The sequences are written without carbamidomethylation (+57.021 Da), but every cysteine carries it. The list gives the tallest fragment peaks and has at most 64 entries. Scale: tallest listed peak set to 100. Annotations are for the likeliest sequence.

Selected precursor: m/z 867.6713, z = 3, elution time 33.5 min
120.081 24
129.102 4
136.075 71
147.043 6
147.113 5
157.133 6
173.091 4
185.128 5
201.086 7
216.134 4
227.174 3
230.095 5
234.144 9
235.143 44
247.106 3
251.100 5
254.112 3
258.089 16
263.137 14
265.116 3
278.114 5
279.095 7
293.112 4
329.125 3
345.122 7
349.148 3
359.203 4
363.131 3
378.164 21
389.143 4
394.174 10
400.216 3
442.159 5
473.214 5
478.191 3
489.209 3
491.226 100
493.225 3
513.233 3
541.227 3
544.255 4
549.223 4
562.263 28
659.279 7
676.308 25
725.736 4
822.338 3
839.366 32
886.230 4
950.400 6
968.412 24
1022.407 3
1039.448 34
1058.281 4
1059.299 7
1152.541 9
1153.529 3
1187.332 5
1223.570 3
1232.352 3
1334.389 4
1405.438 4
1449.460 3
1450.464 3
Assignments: 147.11 y1, 234.14 y2, 394.17 y3, 491.23 y4, 562.26 y5, 676.31 y6, 839.37 y7, 968.41 y8, 1039.45 y9, 1152.54 y10, 1223.57 y11, 263.14 b2, 378.16 b3, 541.23 b4, 1449.46 b11, 129.10 y1-H2O, 216.13 y2-H2O, 473.21 y4-H2O, 544.26 y5-H2O, 659.28 y6-NH3, 822.34 y7-NH3, 950.40 y8-H2O, 235.14 a2, 513.23 a4, 157.13 internal AI-CO, 173.09 internal AE-CO, 185.13 internal AI, 201.09 internal AE, 230.10 internal PC-CO, 251.10 internal YD-CO, 258.09 internal PC, 265.12 internal EY-CO, 278.11 internal YN, 279.10 internal YD, 293.11 internal EY, 329.13 internal APC, 345.12 internal PCS, 349.15 internal YNA, 442.16 internal YDY, 478.19 internal AEYN, 120.08 Imm-F, 136.08 Imm-Y, 1450.46 b11 isotope
Top hit: VYDYYETDEFAIAEYNAPCSK with an iron(III) ion in place of three protons (+52.911 Da); the site is not settled (confidence 0.90)
Protein: Alpha-2-macroglobulin (A2M, P01023)
Position in protein: 1449-1469
Observed mass: 2599.992 Da

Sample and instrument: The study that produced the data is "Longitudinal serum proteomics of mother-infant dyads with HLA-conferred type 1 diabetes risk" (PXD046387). Sample source (organism): Homo sapiens. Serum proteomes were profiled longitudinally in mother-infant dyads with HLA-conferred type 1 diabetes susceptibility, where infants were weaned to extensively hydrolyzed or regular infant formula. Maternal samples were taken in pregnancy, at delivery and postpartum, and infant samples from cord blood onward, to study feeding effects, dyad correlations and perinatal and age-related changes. Sample details: material: cord blood serum; clinical group: HLA-conferred type 1 diabetes risk; time: birth. Digestion was done with trypsin. Fragmentation was carried out by HCD, with Q Exactive HF as the instrument.